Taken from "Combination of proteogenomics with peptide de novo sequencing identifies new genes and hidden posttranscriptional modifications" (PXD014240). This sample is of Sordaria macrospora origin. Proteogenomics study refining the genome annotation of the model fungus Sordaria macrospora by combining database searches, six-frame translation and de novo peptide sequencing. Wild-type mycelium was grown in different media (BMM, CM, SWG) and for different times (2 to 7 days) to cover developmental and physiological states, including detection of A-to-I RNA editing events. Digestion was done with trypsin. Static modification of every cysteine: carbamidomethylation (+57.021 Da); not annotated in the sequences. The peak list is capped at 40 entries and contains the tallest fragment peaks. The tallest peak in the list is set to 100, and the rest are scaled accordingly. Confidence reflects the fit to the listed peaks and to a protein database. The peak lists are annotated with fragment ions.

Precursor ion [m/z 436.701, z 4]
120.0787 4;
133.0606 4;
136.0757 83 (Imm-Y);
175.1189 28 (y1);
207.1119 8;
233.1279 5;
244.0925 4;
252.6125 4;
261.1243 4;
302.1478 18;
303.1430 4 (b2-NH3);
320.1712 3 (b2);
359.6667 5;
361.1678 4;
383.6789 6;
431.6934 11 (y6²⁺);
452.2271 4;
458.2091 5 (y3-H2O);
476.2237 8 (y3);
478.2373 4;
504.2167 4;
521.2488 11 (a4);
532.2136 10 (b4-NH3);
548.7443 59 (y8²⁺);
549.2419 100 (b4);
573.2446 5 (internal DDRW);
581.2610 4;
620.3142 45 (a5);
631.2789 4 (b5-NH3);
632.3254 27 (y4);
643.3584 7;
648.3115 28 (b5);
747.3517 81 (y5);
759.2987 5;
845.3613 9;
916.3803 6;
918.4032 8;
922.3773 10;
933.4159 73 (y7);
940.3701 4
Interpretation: YRDNVYADDRWDR 99%
Molecular formula: C75H106N24O25; Calculated monoisotopic mass: 1742.7761 Da; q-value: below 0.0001; Protein: Phenol 2-monooxygenase (SMACR_06784, A0A8S8ZNQ0); Protein positions: 570-582; Observed mass: 1742.775 Da